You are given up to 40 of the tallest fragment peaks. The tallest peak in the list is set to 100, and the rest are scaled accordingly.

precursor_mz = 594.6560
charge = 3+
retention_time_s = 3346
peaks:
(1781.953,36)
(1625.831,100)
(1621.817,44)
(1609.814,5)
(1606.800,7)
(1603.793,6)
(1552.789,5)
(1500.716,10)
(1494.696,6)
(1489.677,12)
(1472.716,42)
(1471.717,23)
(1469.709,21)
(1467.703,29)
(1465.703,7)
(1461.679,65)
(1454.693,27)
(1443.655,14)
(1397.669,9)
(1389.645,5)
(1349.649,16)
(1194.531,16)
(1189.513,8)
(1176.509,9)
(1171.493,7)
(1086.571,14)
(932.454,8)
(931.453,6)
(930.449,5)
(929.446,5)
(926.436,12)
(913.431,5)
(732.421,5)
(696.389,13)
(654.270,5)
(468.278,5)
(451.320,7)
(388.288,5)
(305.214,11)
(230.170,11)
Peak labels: no ion series assigned
Match: unknown
Neutral mass: 1780.946 Da

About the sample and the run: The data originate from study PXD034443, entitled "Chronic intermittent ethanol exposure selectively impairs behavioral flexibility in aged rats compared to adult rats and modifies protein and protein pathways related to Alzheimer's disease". The origin of the sample is Rattus norvegicus. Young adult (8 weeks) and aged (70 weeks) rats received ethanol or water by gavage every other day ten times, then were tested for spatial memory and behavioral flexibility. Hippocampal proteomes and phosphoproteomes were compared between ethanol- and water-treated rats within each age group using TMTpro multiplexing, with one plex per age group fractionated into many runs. The sample: material: hippocampus; time: young adult (8 weeks old at start); tmt mix: ethanol gavage and water gavage rats; fraction: 19. Proteolysis: trypsin. The mass spectrometer was Q Exactive HF.